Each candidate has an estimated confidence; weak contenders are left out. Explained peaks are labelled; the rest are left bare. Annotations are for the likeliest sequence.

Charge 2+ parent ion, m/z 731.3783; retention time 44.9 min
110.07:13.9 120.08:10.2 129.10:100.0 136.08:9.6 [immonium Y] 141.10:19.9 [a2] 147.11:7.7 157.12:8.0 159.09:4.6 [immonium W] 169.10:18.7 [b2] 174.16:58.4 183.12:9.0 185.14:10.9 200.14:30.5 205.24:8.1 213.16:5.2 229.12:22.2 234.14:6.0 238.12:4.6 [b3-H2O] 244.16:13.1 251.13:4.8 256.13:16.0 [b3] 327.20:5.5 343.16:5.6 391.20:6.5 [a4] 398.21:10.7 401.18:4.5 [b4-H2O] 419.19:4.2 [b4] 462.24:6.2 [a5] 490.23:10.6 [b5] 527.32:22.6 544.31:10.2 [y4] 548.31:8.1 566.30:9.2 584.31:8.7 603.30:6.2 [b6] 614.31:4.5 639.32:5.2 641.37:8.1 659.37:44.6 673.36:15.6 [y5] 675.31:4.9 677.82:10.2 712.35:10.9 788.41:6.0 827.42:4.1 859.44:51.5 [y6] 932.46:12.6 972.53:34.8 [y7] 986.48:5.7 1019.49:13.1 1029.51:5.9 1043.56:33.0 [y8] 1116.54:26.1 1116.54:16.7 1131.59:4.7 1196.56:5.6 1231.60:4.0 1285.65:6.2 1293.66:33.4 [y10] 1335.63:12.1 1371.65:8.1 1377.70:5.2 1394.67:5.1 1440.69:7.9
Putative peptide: PASYAIWEQIQR
How sure: 99%
Lower-ranked matches: none found
Elemental formula: C67H100N18O19
Calculated mass: 1460.7412 Da
Share of listed intensity explained: 32%
Bonds covered: 7 of 11
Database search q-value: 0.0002
Observed mass: 1460.742 Da

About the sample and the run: Digest: trypsin.